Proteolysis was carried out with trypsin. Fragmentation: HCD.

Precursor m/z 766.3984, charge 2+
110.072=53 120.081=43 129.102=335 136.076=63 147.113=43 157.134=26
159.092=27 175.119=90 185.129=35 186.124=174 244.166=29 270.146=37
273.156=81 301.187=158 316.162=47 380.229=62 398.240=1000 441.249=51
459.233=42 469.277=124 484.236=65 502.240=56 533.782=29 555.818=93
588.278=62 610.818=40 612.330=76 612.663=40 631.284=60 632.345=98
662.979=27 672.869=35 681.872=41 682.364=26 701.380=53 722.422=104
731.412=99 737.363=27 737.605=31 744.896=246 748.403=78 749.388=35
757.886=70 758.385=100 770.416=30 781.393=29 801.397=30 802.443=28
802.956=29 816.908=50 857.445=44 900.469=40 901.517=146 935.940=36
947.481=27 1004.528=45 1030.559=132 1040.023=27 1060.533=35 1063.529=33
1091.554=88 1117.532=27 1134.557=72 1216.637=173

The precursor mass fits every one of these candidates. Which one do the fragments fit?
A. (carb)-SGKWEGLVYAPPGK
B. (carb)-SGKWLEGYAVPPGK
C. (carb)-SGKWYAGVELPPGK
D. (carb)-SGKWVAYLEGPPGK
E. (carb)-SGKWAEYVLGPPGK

Choose A, (carb)-SGKWEGLVYAPPGK. Looking at matched b and y ions, we get 17 for A, 13 for B, 10 for C, 10 for D and 10 for E.

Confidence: firm
Ion assignments: y1-H2O (129.102), imm Y (136.076), y1 (147.113), imm W (159.092), y2-H2O (186.124), y3 (301.187), b3 (316.162), y4-H2O (380.229), y4 (398.240), y5 (469.277), b4-H2O (484.236), b4 (502.240), b5 (631.284), y6 (632.345), y12(2+) (672.869), y13(2+) (701.380), y7 (731.412), parent-NH3(2+) (757.886), parent-NH3(2+) M+1 (758.385), b7 (801.397), y9 (901.517), y10 (1030.559), b9 (1063.529), b10-NH3 (1117.532), b10 (1134.557), y11 (1216.637)